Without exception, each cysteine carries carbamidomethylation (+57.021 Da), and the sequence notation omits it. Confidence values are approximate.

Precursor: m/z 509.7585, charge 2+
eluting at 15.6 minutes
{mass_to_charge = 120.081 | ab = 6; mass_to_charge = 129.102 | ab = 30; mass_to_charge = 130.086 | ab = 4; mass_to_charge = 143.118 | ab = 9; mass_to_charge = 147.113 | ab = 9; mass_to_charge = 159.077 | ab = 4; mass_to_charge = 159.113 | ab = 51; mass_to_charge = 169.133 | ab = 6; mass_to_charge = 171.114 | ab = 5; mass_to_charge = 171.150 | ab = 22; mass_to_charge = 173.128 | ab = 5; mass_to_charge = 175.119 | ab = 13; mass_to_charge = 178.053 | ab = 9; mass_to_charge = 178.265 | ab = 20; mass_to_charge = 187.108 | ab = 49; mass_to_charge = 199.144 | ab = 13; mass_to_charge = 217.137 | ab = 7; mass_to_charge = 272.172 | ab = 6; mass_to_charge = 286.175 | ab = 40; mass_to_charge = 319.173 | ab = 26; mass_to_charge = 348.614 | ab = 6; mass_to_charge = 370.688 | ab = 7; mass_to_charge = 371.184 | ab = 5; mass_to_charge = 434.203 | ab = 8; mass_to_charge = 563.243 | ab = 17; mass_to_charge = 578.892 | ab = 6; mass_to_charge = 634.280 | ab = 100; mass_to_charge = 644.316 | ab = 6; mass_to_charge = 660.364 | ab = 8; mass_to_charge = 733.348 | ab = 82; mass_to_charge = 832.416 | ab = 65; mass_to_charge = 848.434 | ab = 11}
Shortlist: {"SVVVAEDGSR": "probable, 90%"}
PTMs: none; Formula: C41H71N13O17; Calculated mass: 1017.5091 Da; Bonds covered: 7 of 9; Residues whose order the peaks leave open: S1-V2, G8-S9
Fragment assignments: {"175.12": "y1", "319.17": "y3", "434.20": "y4", "563.24": "y5", "634.28": "y6", "733.35": "y7", "832.42": "y8", "187.11": "b2", "286.18": "b3", "159.11": "a2", "143.12": "int. VA-CO", "171.11": "int. VA", "171.15": "int. VV-CO", "199.14": "int. VV"}

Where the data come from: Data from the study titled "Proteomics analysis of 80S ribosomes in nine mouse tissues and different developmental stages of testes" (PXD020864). The analysed material came from Mus musculus. Sample conditions: material: brain; time: adult; extract: 80S ribosome (monosome) proteins. The proteins underwent trypsin digestion. Precursors were fragmented using HCD; instrument: Orbitrap Fusion Lumos.